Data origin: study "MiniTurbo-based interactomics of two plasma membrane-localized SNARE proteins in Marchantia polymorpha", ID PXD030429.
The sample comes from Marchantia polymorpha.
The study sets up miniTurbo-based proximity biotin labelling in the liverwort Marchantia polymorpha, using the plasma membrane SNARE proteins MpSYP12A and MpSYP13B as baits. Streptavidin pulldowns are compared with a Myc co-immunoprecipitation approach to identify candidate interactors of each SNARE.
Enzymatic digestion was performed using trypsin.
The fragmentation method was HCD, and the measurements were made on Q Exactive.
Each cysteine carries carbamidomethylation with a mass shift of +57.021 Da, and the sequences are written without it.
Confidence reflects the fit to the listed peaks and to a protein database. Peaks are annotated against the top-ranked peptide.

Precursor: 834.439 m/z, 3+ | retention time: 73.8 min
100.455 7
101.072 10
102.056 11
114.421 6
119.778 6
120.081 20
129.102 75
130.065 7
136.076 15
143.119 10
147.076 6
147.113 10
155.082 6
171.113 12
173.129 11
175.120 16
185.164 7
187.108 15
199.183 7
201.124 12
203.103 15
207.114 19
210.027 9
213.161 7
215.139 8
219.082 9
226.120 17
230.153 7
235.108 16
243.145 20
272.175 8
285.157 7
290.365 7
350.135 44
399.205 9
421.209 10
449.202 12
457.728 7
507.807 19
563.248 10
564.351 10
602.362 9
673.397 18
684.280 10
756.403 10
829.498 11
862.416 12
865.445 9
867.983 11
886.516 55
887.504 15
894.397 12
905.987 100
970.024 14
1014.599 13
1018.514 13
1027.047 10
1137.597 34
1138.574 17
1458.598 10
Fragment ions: Imm-E at 102.056; Imm-F at 120.081; internal-VA-CO at 143.119; internal-PG at 155.082; internal-VA at 171.113; internal-SI-CO at 173.129; y1 at 175.120; internal-SI at 201.124; a2 at 207.114; internal-PGA at 226.120; b2 at 235.108; internal-NK at 243.145; internal-GGVA at 285.157; b3 at 350.135; a4 at 421.209; b4 at 449.202; y11 2+ at 507.807; b5 at 563.248; y12 2+ at 564.351; y6 at 602.362; y7 at 673.397; y23 3+ at 756.403; y9 at 829.498; y10 at 886.516; y19 2+ at 905.987; y20 2+ at 970.024; y11 at 1014.599; y21 2+ at 1027.047
Candidates, best first: {"SFDVNKPGAEVDDIKGGVAGGSILR": "confident, 99%"}
Modifications: none
Calculated monoisotopic mass: 2500.2922 Da
Intensity explained: 57%
Backbone bonds with an ion: 12 of 24